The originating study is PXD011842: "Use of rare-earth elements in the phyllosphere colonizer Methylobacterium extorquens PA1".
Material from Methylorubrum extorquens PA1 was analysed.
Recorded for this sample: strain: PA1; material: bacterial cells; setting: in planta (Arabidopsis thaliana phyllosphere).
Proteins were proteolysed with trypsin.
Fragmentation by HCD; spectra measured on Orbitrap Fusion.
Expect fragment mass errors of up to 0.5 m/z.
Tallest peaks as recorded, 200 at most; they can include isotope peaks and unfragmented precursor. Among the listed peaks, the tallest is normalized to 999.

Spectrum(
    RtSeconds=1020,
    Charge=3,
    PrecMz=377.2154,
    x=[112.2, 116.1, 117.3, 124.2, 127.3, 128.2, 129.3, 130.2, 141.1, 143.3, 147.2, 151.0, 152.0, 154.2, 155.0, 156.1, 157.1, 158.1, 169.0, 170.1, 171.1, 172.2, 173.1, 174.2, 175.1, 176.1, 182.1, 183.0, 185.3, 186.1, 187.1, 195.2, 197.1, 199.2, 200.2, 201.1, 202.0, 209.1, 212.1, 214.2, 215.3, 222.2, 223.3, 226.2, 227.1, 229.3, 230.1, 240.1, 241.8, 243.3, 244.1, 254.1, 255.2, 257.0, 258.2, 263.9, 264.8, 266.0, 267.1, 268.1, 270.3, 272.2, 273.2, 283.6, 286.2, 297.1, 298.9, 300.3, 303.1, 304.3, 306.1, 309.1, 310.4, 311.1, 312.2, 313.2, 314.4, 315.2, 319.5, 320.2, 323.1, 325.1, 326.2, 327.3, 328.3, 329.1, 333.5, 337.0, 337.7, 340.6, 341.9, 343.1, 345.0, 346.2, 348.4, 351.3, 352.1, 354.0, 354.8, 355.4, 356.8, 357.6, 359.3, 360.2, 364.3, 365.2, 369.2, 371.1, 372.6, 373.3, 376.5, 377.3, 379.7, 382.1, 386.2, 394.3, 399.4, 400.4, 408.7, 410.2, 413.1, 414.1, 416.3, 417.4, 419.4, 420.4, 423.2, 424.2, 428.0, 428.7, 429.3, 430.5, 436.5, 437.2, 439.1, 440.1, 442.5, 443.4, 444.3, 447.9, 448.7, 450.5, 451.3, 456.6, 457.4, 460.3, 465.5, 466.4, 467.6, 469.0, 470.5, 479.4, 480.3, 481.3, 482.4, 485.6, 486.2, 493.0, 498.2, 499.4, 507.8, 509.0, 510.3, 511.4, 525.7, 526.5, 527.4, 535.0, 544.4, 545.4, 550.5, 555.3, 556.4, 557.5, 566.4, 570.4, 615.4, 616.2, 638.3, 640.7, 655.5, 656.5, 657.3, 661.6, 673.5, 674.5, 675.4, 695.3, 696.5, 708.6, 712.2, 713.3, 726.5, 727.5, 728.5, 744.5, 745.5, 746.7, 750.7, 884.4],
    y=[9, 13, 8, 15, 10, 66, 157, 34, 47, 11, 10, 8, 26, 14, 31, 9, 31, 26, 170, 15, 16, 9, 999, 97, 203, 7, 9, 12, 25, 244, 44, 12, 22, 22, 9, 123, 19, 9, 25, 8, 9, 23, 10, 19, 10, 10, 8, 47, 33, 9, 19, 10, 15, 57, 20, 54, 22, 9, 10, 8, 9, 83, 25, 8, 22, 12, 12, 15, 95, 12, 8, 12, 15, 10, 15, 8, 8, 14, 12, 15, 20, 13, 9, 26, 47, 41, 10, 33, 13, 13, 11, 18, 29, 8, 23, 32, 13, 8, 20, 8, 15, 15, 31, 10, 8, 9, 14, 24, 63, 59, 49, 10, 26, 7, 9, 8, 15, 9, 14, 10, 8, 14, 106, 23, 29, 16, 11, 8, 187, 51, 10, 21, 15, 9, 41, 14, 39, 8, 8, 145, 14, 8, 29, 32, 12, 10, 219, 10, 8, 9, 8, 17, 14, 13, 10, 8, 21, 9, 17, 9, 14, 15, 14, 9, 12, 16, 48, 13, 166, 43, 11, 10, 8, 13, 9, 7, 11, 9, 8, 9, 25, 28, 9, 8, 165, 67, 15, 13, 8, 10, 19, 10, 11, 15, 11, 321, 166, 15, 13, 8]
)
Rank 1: SLGQAEQLKR
ID confidence: 0.99
Mods: none
Chemical formula: C47H84N16O16
Precursor mass error: -0.7 ppm
Explained intensity: 43%
Bonds covered: 7 of 9
Stretches of unproven order: S1-L2, G3-Q4
Fragment assignments: 173.1 -> a(2); 175.1 -> y(1); 201.1 -> b(2); 240.1 -> b(3)-H2O; 303.1 -> y(2); 416.3 -> y(3); 417.4 -> y(3) isotope; 428.0 -> y(7)-H2O^2 or y(7)-NH3^2; 465.5 -> y(8)^2; 544.4 -> y(4); 545.4 -> y(4) isotope; 673.5 -> y(5); 674.5 -> y(5) isotope; 744.5 -> y(6); 745.5 -> y(6) isotope